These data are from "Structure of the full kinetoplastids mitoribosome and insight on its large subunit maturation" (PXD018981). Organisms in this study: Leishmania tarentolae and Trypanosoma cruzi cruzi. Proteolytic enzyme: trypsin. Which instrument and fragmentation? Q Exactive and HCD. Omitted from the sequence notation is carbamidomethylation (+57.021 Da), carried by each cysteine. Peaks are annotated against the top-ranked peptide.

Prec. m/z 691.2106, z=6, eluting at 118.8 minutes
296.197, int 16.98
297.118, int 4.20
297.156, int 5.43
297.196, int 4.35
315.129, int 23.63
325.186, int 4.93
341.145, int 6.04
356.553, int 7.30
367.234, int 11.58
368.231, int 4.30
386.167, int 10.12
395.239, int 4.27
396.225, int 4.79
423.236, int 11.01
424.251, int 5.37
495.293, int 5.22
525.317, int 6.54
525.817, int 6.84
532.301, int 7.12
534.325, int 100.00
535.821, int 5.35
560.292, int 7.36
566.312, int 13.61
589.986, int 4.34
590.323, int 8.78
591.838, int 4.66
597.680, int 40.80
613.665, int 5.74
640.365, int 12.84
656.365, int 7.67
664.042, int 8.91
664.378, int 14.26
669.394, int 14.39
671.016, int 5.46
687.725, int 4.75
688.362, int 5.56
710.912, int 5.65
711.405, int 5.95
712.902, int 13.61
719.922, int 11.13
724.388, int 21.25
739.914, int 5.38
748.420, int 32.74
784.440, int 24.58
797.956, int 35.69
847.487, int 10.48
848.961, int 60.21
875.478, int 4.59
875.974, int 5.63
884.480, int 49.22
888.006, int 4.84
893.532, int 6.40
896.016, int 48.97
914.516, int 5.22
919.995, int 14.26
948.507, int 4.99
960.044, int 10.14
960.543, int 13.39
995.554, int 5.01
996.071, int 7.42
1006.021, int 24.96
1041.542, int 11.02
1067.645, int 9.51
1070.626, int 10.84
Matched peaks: 1067.65 (y8); 534.33 (y8(2+)); 356.55 (y8(3+)); 591.84 (y9(2+)); 656.37 (y10(2+)); 712.90 (y11(2+)); 748.42 (y12(2+)); 797.96 (y13(2+)); 532.30 (y13(3+)); 847.49 (y14(2+)); 896.02 (y15(2+)); 597.68 (y15(3+)); 960.04 (y17(2+)); 640.37 (y17(3+)); 995.55 (y18(2+)); 664.04 (y18(3+)); 687.73 (y19(3+)); 711.41 (y20(3+)); 423.24 (b4); 560.29 (b5); 914.52 (b8); 1070.63 (b9); 535.82 (b9(2+)); 669.39 (b12(2+)); 719.92 (b13(2+)); 784.44 (b14(2+)); 848.96 (b15(2+)); 566.31 (b15(3+)); 884.48 (b16(2+)); 589.99 (b16(3+)); 920.00 (b17(2+)); 613.67 (b17(3+)); 948.51 (b18(2+)); 1006.02 (b19(2+)); 671.02 (b19(3+)); 1041.54 (b20(2+)); 525.32 (y8-18(2+)); 525.82 (y8-17(2+)); 739.91 (y12-17(2+)); 710.91 (b13-18(2+)); 875.48 (b16-18(2+)); 875.97 (b16-17(2+)); 395.24 (a4); 296.20 (internal PVV); 297.16 (internal AGAP); 315.13 (internal AAGD); 325.19 (internal GAPV); 367.23 (internal APVV); 590.32 (b16(3+) 13C); 664.38 (y18(3+) 13C); 960.54 (y17(2+) 13C)
Likeliest peptide: TALHHQLLRPAVTEEAAGDAAAGAPVVALEDPRLQELRR
Certainty: 0.99
Alternative assignments: none close
Modifications: none
Molecular formula: C179H297N57O56
Calculated monoisotopic mass: 4141.2145 Da
Matched intensity: 90%
Source protein: Uncharacterized protein (LtaPh_1503300, A0A640KHI2)
Organism: Leishmania tarentolae
Stretches of unproven order: T1-H4, Q6-L8, P10-V12, G23-A24, P32-R39